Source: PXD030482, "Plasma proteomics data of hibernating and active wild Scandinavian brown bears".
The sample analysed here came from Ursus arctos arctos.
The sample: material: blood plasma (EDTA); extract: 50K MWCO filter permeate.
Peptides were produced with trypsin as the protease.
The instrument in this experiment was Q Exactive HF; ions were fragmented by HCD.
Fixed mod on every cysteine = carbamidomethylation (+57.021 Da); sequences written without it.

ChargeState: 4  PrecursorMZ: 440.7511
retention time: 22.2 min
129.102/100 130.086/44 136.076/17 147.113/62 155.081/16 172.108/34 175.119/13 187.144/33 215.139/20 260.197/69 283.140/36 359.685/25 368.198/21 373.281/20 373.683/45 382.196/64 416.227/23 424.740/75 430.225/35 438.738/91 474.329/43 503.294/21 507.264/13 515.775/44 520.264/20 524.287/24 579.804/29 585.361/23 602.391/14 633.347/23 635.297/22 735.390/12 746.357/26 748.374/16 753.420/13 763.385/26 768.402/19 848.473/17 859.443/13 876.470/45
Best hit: KDERPHLPGQQTILK
Confidence: confident, 99%
Modified residues: none; Chemical formula: C77H130N24O23; Monoisotopic mass: 1758.9741 Da; Cleavages seen: 8 of 14; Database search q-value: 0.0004; Order not shown by the fragments: K1-H6, P8-G9
Assignments:
* 129.102 = y1-H2O
* 130.086 = y1-NH3
* 147.113 = y1
* 155.081 = internal PG
* 187.144 = y3^2
* 215.139 = internal TI
* 260.197 = y2
* 283.140 = internal PGQ
* 373.281 = y3
* 373.683 = b6-NH3^2
* 382.196 = b6^2
* 430.225 = b7-NH3^2
* 438.738 = b7^2
* 474.329 = y4
* 507.264 = b9-NH3^2
* 515.775 = b9^2
* 520.264 = internal ERPH
* 579.804 = b10^2
* 585.361 = y5-NH3
* 602.391 = y5
* 735.390 = a6
* 746.357 = b6-NH3
* 763.385 = b6
* 848.473 = a7
* 859.443 = b7-NH3
* 876.470 = b7